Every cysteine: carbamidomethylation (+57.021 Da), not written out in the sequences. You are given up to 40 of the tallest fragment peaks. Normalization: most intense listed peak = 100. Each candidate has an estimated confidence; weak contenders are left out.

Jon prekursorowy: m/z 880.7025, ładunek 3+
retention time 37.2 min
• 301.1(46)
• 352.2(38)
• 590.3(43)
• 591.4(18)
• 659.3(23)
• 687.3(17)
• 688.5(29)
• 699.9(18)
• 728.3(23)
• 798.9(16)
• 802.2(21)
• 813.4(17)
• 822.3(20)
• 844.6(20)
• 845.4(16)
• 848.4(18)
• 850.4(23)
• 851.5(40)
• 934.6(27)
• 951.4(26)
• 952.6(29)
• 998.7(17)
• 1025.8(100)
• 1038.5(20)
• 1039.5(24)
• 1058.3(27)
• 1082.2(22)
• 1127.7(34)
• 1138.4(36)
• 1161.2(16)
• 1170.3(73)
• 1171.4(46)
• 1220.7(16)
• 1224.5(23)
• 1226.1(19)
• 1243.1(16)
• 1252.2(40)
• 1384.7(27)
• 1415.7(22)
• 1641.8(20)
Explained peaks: y6 (688.5), y7 (851.5), y8 (998.7), y9 (1127.7), y11 (1415.7), y16²⁺ (1025.8), y18²⁺ (1170.3), b2 (301.1), b4 (590.3), b5 (687.3), b6 (850.4), b7 (951.4), b8 (1038.5), b9 (1224.5), b10 (1384.7), b12 (1641.8), y18-H2O²⁺ (1161.2), a5 (659.3), a6 (822.3), b4+i (591.4)
ID: HYCEPYTSWCQEM(+15.99)YSQTKPK selected as M+1 [possible] or HYCEPYTSWCQ(+0.98)EM(+15.99)YSQTKPK [unlikely]
Neutral mass: 2639.086 Da (M+1 peak)

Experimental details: Sample organism: Sus scrofa domesticus. SDS protein extraction, SDS-PAGE (4-20%) cut into 20 bands, in-gel digestion, C18 zip-tip cleanup; nanoLC (PepMap C18 50 cm, 90 min gradient) on LTQ Orbitrap Velos, positive DDA top-20 CID. Sample details: strain: Pietrain; material: ejaculated spermatozoa; health: mature fertile; fraction: gel band 17; extract: SDS extraction, SDS-PAGE in-gel tryptic digest. Protein cleavage by trypsin. Fragmentation was carried out by CID, with LTQ Orbitrap Velos as the instrument. Fragment masses are of low resolution, good to about 0.5 m/z.